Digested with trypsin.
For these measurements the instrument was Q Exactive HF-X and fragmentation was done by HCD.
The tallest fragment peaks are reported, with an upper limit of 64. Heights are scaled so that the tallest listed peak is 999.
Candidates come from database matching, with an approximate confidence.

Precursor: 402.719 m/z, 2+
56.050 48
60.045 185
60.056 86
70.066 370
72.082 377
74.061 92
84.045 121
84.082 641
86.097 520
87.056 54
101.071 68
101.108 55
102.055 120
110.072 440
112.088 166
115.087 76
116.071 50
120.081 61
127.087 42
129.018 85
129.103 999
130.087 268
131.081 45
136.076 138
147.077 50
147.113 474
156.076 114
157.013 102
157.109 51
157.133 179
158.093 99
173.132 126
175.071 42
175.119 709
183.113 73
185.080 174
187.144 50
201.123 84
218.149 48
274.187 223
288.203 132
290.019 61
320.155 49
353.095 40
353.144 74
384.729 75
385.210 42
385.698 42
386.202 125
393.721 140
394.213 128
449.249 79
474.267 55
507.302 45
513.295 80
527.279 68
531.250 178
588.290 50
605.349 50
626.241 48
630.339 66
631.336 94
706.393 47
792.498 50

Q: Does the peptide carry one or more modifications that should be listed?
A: Negative.

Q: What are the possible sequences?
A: SSRAEVR
Confidence in the match: 95%

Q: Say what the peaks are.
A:
- a1, 60.045
- immonium V, 72.082
- immonium E-H2O, 84.045
- immonium E, 102.055
- immonium R-NH3, 112.088
- a2, 147.077
- y1-H2O, 157.109
- y1-NH3, 158.093
- b2, 175.071
- y1, 175.119
- y2, 274.187
- y3-NH3, 386.202
- y4, 474.267
- b5, 531.250

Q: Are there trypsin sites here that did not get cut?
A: Cleavage did not occur after R3; the total is 1.

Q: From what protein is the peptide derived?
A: Heterogeneous nuclear ribonucleoprotein H (HNRNPH1, P31943), residues 186 to 192; it is shared, with other genes numbering 1.

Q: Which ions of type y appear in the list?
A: y1, y2 and y4.

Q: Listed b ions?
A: b2 and b5.